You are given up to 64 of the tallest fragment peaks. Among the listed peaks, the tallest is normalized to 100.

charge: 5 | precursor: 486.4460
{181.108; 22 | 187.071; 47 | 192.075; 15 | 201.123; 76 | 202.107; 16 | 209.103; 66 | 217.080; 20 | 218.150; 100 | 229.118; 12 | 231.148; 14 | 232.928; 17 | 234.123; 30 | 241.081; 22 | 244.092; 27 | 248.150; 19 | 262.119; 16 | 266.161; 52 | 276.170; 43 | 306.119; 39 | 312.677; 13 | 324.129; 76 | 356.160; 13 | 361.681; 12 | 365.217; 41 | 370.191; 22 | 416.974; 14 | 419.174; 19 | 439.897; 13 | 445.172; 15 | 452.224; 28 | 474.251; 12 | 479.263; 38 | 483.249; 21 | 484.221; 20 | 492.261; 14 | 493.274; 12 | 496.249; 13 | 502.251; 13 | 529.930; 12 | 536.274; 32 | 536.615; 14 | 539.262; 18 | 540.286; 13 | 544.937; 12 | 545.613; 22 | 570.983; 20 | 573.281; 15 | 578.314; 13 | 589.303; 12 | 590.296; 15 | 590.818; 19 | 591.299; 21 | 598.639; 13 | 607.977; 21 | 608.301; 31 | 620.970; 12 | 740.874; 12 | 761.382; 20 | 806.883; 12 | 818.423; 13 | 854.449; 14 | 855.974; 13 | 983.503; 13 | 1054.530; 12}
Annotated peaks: [(187.071, "b2+"), (201.123, "y2-NH3+"), (218.150, "y2+"), (306.119, "b3-H2O+"), (324.129, "b3+"), (365.217, "y3+"), (452.224, "b4+"), (479.263, "y4+"), (539.262, "b5+"), (545.613, "b14+++"), (590.296, "y5-H2O+"), (608.301, "y5+"), (761.382, "b13++")]
Hits:
* DAHKSEVAHRFKDLGEENFKA (confident)
Mods: none | Explained intensity: 37% | Cleavages seen: 10 of 20 | Protein match: Albumin (ALB, P02768) | Organism: Homo sapiens | Order not shown by the fragments: D1-A2, E6-D13, G15-E16, K20-A21

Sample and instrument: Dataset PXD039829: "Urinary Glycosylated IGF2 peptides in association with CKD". The sample was sourced from Homo sapiens. Conditions of this sample: material: urine; method: CE-MS/MS, Orbitrap Velos, positive mode, HCD. Prep note: protease digestion skipped.